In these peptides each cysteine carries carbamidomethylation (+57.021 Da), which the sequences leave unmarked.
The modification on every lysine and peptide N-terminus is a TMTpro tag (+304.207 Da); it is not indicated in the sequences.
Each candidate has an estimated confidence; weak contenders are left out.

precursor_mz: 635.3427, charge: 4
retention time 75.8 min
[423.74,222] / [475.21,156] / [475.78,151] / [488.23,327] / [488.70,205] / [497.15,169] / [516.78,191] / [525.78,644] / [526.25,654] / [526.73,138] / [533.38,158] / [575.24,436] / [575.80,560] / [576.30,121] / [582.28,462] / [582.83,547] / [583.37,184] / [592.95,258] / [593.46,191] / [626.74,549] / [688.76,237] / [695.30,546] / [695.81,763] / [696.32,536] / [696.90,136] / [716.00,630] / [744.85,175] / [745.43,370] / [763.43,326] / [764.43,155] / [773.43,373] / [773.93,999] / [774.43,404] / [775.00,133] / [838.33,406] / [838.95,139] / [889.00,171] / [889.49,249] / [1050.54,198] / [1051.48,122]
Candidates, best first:
#1 LDTETEGVILLTNHGELSHR | probable, 90%
Modifications: only the fixed ones
Molecular formula: C103[13C]7H181N29[15N]2O37
Mass error: +0.3 ppm
Intensity explained: 37%
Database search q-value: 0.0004
From protein: Pseudouridine synthase (KY5_1668c, A0A291Q5A6)
Taxon: Streptomyces formicae
Precursor neutral mass: 2537.342 Da
Peak assignments:
[423.74,222] unassigned / [475.21,156] y8++ / [475.78,151] unassigned / [488.23,327] unassigned / [488.70,205] unassigned / [497.15,169] unassigned / [516.78,191] unassigned / [525.78,644] y9++ or b7++ / [526.25,654] unassigned / [526.73,138] unassigned / [533.38,158] b2+ / [575.24,436] unassigned / [575.80,560] unassigned / [576.30,121] unassigned / [582.28,462] y10++ / [582.83,547] unassigned / [583.37,184] unassigned / [592.95,258] y16+++ / [593.46,191] unassigned / [626.74,549] unassigned / [688.76,237] b10++ / [695.30,546] unassigned / [695.81,763] y12++ / [696.32,536] unassigned / [696.90,136] unassigned / [716.00,630] unassigned / [744.85,175] y13++ or b11++ / [745.43,370] unassigned / [763.43,326] b4+ / [764.43,155] b4+ M+1 / [773.43,373] unassigned / [773.93,999] y14++ / [774.43,404] unassigned / [775.00,133] unassigned / [838.33,406] y15++ / [838.95,139] unassigned / [889.00,171] unassigned / [889.49,249] unassigned / [1050.54,198] y9+ or b7+ / [1051.48,122] unassigned

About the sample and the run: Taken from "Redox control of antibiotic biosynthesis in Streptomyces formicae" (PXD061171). The origin of the sample is Streptomyces formicae. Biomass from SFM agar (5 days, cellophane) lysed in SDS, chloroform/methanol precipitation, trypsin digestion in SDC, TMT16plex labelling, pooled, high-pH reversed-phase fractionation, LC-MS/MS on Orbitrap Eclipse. Recorded for this sample: material: whole-cell biomass; medium: SFM agar; time: 5 days growth. For digestion, trypsin was used. Note that the data were acquired on Orbitrap Eclipse with CID fragmentation. Expect fragment mass errors of up to 0.5 m/z.